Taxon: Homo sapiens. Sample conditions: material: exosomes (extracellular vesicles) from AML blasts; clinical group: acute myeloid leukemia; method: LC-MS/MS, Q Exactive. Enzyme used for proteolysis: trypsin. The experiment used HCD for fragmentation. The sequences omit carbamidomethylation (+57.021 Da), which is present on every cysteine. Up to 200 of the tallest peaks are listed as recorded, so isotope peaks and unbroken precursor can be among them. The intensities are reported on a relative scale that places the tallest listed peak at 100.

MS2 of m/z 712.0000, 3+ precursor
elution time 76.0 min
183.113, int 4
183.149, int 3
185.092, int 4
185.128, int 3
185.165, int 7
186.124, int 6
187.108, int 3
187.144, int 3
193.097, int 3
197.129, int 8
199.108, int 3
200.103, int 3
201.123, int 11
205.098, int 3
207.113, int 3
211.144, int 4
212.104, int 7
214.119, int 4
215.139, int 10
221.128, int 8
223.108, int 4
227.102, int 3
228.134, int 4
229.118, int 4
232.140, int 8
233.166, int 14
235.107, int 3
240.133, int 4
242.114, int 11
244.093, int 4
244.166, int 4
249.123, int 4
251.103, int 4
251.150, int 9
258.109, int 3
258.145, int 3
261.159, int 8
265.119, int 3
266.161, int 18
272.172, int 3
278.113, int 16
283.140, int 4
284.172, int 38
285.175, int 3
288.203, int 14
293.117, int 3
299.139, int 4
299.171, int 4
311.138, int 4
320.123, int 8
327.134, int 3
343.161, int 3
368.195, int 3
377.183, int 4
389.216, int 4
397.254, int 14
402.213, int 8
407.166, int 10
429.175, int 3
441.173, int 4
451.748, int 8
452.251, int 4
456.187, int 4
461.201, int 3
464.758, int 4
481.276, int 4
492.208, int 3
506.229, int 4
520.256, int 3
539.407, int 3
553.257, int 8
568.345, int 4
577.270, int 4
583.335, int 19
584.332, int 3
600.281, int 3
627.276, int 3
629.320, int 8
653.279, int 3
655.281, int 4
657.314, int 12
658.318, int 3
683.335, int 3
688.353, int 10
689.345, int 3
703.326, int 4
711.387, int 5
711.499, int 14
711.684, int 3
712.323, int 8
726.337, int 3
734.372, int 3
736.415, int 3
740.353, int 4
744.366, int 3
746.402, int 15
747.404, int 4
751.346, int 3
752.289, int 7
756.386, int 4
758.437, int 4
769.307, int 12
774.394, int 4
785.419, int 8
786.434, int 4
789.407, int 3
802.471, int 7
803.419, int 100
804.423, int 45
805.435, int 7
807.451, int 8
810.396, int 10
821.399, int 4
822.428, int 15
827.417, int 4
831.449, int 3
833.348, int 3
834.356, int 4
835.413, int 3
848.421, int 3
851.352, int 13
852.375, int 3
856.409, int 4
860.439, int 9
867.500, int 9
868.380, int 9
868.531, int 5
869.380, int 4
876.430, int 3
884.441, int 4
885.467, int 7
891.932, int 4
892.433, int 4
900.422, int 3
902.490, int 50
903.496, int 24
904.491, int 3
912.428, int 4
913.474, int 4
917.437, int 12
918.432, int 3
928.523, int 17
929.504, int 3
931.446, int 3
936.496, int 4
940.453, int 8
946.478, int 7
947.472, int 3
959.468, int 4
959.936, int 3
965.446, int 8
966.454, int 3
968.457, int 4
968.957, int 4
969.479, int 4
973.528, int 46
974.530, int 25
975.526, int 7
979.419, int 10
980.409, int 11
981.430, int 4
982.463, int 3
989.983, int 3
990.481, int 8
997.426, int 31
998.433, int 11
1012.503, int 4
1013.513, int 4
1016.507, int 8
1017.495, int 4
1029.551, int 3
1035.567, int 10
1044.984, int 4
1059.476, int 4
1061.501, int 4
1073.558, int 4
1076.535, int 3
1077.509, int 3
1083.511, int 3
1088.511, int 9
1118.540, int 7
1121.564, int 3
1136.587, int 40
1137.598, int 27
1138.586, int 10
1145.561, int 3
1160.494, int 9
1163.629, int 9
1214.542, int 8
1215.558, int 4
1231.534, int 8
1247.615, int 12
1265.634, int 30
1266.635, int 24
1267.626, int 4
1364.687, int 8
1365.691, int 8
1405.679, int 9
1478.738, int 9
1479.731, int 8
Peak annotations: 185.09 = internal PS | 201.12 = internal VE-28 | 207.11 = internal YA-28 | 214.12 = a3 | 223.11 = internal SY-28 | 228.13 = internal AVG | 229.12 = internal VE | 235.11 = internal YA | 242.11 = b3 | 251.10 = internal SY | 251.15 = internal IH | 266.16 = y2-18 | 278.11 = internal YN | 284.17 = y2 | 285.18 = y2 isotope | 299.14 = internal YY-28 | 311.14 = b4-18 | 327.13 = internal YY | 343.16 = internal NVE | 377.18 = internal YNV | 397.25 = y3 | 402.21 = y6^2+ | 451.75 = y7^2+ | 452.25 = y7^2+ isotope | 492.21 = b5 | 520.26 = internal GYWI | 583.34 = y4 | 627.28 = a6 | 655.28 = b6 | 746.40 = y5 | 747.40 = y5 isotope | 752.29 = b7-17 | 769.31 = b7 | 803.42 = y6 | 804.42 = y6 isotope | 821.40 = y13^2+ | 851.35 = b8-17 | 868.38 = b8 | 869.38 = b8 isotope | 885.47 = y7-17 | 902.49 = y7 | 903.50 = y7 isotope | 973.53 = y8 | 974.53 = y8 isotope | 975.53 = y8 2nd isotope | 979.42 = b9-18 | 980.41 = b9-17 | 989.98 = y16^2+ | 990.48 = y16^2+ isotope | 997.43 = b9 | 998.43 = b9 isotope | 1136.59 = y9 | 1137.60 = y9 isotope | 1160.49 = b10 | 1231.53 = b11 | 1247.62 = y10-18 | 1265.63 = y10 | 1266.64 = y10 isotope | 1364.69 = y11 | 1365.69 = y11 isotope | 1478.74 = y12 | 1479.73 = y12 isotope
Peptide call: GPSSYYNVEYAVGYWIHK via the M+1 peak (probable)
Calculated monoisotopic mass: 2132.0003 Da; Protein: Chitinase-3-like protein 2 (CHI3L2, Q15782); Residues: 238-255; Taxon: Homo sapiens; Measured neutral mass: 2132.978 Da (M+1 peak); Order taken from the database: G1-P2, S4-Y5, H17-K18